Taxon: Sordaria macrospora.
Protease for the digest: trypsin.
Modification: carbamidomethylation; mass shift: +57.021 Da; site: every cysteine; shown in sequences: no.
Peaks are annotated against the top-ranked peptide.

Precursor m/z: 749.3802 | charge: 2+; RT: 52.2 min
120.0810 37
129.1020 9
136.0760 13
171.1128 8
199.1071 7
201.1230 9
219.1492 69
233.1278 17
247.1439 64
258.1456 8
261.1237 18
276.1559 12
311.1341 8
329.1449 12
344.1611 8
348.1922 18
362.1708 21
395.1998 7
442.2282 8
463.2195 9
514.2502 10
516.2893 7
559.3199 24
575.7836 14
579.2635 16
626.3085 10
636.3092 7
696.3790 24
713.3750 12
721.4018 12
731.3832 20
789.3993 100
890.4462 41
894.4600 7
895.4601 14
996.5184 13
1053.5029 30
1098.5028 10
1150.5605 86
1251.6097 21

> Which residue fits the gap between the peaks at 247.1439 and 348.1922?
The spacing comes out at 101.0483. That corresponds to threonine (T), residue mass 101.0477.

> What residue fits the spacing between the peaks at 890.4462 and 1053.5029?
The gap is 163.0567, which matches tyrosine (Y), residue mass 163.0633.

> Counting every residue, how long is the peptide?
13 residues.

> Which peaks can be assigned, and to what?
  276.1559 y2 +EK
  579.2635 y5 +STD
  789.3993 y7 +PL
  395.1998 y7²⁺
  890.4462 y8 +T
  1053.5029 y9 +Y
  1150.5605 y10 +P
  575.7836 y10²⁺
  1251.6097 y11 +T
  626.3085 y11²⁺
  247.1439 b2 +FV
  348.1922 b3 +T
  129.1020 y1-H2O
  258.1456 y2-H2O
  219.1492 a2
  171.1128 internal-TP-CO
  199.1071 internal-TP
  201.1230 internal-VT
  233.1278 internal-PY-CO
  261.1237 internal-PY
  344.1611 internal-TPY-H2O
  362.1708 internal-TPY
  463.2195 internal-TPYT
  514.2502 internal-PLSTD
  120.0810 imm F
  136.0760 imm Y

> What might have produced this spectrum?
FVTPYTPLSTDEK, 99%

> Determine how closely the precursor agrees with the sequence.
The m/z should be 749.3772 in theory, so the error is +4.0 ppm.